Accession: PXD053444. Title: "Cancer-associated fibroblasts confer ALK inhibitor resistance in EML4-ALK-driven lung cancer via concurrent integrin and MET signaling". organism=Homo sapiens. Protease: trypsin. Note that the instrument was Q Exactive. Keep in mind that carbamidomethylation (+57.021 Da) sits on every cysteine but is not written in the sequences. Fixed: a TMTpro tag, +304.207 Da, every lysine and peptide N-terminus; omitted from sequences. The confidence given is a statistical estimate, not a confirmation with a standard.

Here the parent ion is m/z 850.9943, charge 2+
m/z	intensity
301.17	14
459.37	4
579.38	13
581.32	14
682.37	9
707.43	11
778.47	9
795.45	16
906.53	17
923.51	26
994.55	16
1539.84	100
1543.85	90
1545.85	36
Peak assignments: 579.38 y3, 581.32 b2, 682.37 b3, 707.43 y4, 778.47 y5, 795.45 b4, 906.53 y6, 923.51 b5, 994.55 b6
Peptide matches:
1) FETLQAQAGK (confidence 99%)
Elemental formula: C64[13C]14H127N15[15N]4O22; Theoretical neutral mass: 1699.9754 Da; Precursor mass error: -0.8 ppm; Cleavages seen: 6 of 9; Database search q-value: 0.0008; From protein: Keratin, type II cytoskeletal 7 (KRT7, P08729); Organism: Homo sapiens; Precursor neutral mass: 1699.974 Da; Residues whose order the peaks leave open: F1-E2, A8-K10